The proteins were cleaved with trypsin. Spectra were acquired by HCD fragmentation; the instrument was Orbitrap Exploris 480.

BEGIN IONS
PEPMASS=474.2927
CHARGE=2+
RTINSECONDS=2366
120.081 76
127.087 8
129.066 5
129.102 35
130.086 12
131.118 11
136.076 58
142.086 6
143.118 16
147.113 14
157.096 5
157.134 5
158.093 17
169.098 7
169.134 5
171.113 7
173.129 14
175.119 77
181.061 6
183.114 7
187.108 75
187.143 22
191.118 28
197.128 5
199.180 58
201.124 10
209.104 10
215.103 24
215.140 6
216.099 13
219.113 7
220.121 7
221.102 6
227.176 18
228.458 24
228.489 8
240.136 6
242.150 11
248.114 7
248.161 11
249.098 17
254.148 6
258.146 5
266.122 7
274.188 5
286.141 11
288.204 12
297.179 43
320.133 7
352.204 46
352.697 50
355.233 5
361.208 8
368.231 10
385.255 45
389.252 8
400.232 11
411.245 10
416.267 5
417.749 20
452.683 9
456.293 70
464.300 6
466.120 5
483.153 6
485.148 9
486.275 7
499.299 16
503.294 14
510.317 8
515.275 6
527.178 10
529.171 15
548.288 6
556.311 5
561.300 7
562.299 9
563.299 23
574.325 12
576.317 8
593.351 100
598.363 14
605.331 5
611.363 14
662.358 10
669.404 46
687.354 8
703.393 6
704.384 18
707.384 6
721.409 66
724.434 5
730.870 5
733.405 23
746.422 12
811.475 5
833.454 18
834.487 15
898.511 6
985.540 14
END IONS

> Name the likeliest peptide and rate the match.
1. LLQHAPLR, 99%

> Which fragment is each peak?
  158.093 y1-NH3
  175.119 y1
  199.180 a2
  227.176 b2
  288.204 y2
  297.179 y5++
  352.697 y6-NH3++
  355.233 b3
  361.208 y6++
  368.231 y3-NH3
  385.255 y3
  417.749 y7++
  456.293 y4
  593.351 y5
  704.384 y6-NH3
  721.409 y6
  834.487 y7

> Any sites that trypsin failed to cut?
None.

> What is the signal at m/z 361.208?
You are looking at y6++ at m/z 361.208, which corresponds to the last 6 residues (QHAPLR), charge 2+.

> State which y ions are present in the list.
y1, y2, y3, y4, y5, y6 and y7.